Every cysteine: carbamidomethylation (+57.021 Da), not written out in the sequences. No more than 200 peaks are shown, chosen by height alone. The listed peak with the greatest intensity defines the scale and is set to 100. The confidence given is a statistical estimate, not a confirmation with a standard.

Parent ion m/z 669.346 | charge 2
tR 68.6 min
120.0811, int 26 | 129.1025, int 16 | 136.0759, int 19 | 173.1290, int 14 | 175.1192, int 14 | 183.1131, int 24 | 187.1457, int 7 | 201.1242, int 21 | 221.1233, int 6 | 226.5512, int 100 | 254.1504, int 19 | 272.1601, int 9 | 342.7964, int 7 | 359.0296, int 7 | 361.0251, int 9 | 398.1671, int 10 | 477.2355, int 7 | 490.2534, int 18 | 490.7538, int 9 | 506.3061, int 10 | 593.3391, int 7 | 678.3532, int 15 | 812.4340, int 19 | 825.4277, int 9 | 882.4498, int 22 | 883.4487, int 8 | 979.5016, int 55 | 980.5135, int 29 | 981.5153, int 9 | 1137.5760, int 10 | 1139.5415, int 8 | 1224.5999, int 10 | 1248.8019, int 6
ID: ISASPGFGDFIAR 99%
PTMs: none
Molecular formula: C61H92N16O18
Explained intensity: 59%
Cleavages seen: 9 of 12
Protein match: TOG domain-containing protein (FOMPIDRAFT_128315, S8DZQ3)
Residues: 565-577
Observed mass: 1336.677 Da
Order not fixed by the main ion series: G8-D9, F10-A12
Marked peaks: 979.5016 is y9, 980.5135 is y9 iso1, 120.0811 is F immonium, 183.1131 is b2-H2O, 882.4498 is y8, 201.1242 is b2, 254.1504 is b3-H2O, 490.2534 is y9^2, 678.3532 is y6, 175.1192 is y1, 173.1290 is a2, 1224.5999 is y12, 506.3061 is y4, 1137.5760 is y11, 981.5153 is y9 iso2, 490.7538 is y9^2 iso1, 272.1601 is b3, 825.4277 is y7, 883.4487 is y8 iso1

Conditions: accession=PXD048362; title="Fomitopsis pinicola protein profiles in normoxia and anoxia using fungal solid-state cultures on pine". Source organism: Fomitopsis pinicola. The protease here was trypsin. Which instrument? Orbitrap Exploris 480.